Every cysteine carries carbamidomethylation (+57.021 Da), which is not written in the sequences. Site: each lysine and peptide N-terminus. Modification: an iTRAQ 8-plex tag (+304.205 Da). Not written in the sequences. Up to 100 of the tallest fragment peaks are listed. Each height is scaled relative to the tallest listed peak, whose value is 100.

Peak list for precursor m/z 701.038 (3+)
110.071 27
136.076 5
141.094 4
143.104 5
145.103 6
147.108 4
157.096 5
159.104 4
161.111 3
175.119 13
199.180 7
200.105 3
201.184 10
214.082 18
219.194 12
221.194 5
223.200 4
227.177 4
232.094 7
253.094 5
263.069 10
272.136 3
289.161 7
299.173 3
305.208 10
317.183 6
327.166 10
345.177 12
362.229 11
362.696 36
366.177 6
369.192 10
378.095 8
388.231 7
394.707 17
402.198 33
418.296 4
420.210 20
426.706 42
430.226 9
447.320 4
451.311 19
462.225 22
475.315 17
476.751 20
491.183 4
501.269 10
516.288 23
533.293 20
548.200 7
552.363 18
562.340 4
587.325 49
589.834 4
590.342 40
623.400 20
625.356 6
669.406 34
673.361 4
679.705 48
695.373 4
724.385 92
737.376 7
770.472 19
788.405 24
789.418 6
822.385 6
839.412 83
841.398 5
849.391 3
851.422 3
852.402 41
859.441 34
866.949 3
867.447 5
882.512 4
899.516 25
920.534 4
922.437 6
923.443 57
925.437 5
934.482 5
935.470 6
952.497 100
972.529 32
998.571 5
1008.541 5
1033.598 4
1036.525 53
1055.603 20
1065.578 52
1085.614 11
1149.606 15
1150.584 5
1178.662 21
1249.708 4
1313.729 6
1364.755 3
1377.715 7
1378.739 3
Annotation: y1 +R = 175.119 | y2 +N = 289.161 | y3 +V = 388.231 | y4 +Q = 516.288 | y5 +A = 587.325 | y6 +H = 724.385 | y6²⁺ = 362.696 | y7 +D = 839.412 | y7²⁺ = 420.210 | y8 +I = 952.497 | y8²⁺ = 476.751 | y9 +I = 1065.578 | y9²⁺ = 533.293 | y10 +L = 1178.662 | y10²⁺ = 589.834 | y11 +A = 1249.708 | y11²⁺ = 625.356 | b1 +G = 362.229 | b2 +L = 475.315 | b3 +D = 590.342 | b4 +M(+15.99) = 737.376 | b5 +D = 852.402 | b6 +A = 923.443 | b7 +L = 1036.525 | b8 +I = 1149.606 | b10 +ID = 1377.715 | y2-NH3 = 272.136 | y7-NH3 = 822.385 | y8-H2O = 934.482 | y8-NH3 = 935.470 | b5-CH4SO = 788.405 | b6-CH4SO = 859.441 | b7-CH4SO = 972.529 | b8-CH4SO = 1085.614 | b10-CH4SO = 1313.729 | a2 = 447.320 | parent-CH4SO³⁺ = 679.705 | int. LI-CO = 199.180 | int. LI = 227.177 | int. DH = 253.094 | int. DM(+15.99) = 263.069 | int. AQV = 299.173 | int. IDH = 366.177 | int. DM(+15.99)D = 378.095 | int. LDM(+15.99)D = 491.183 | immonium H = 110.071
Rank 1: GLDM(+15.99)DALIIDHAQVNR (99%)
Mods: oxidation on M4
Formula: C82[13C]7H149N26[15N]O29S
Monoisotopic mass: 2100.0940 Da
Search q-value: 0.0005
Order not fixed by the main ion series: none

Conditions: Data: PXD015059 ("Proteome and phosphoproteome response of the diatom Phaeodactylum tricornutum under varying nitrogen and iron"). Organism: Phaeodactylum tricornutum. Experimental condition: material: cells. Enzymatic digestion was performed using trypsin. Recorded on LTQ Orbitrap Velos.